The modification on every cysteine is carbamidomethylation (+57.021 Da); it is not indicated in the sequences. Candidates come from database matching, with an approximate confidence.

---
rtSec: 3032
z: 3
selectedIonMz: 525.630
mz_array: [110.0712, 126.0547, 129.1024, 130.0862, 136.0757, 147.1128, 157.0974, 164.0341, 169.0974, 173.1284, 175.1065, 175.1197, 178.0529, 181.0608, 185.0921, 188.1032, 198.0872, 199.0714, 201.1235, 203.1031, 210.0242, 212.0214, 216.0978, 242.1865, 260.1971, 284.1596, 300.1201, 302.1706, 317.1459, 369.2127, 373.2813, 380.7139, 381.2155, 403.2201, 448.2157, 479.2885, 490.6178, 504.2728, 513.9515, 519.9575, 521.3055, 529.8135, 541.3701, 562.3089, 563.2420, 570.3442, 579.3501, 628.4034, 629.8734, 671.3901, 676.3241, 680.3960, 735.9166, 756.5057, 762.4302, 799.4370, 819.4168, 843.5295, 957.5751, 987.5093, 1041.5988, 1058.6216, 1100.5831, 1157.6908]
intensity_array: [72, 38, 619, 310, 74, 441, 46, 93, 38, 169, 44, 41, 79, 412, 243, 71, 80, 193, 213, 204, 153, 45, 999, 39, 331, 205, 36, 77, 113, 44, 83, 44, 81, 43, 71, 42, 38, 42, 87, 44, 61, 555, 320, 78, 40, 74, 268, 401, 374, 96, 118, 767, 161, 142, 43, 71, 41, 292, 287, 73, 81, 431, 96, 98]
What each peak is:
y1 147.11
y2 260.20
y3 373.28
y5 541.37
y6 628.40
y7 756.51
y8 843.53
y9 957.58
y9++ 479.29
y10 1058.62
y10++ 529.81
y11 1157.69
y11++ 579.35
y12++ 629.87
y13++ 680.40
b2 216.10
b3 317.15
y1-H2O 129.10
y1-NH3 130.09
y2-H2O 242.19
y10-NH3 1041.60
y10-NH3++ 521.31
y11-H2O++ 570.34
y13-H2O++ 671.39
y14-NH3++ 735.92
b2-H2O 198.09
b2-NH3 199.07
b3-NH3 300.12
a2 188.10
precursor-NH3+++ 519.96
int SP-CO 157.10
int PA 169.10
int TV-CO 173.13
int TT-CO 175.11
int SP 185.09
int TV 201.12
int TT 203.10
int TTV-H2O 284.16
int TTV 302.17
int SPAL 369.21
int TTVT 403.22
Top candidate: SQTTVTNSKSPALLK 0.99
Modifications: none; Formula: C67H119N19O24; Calculated monoisotopic mass: 1573.8675 Da; Bonds covered: 12 of 14; Neutral mass: 1573.868 Da; Stretches of unproven order: S1-Q2, P11-A12

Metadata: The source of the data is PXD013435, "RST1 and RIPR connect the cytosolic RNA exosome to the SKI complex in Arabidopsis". The sample was taken from Arabidopsis thaliana. Recorded for this sample: strain: Col-0; material: flower buds. Peptides were produced with trypsin as the protease. What were the spectra measured on? Q Exactive.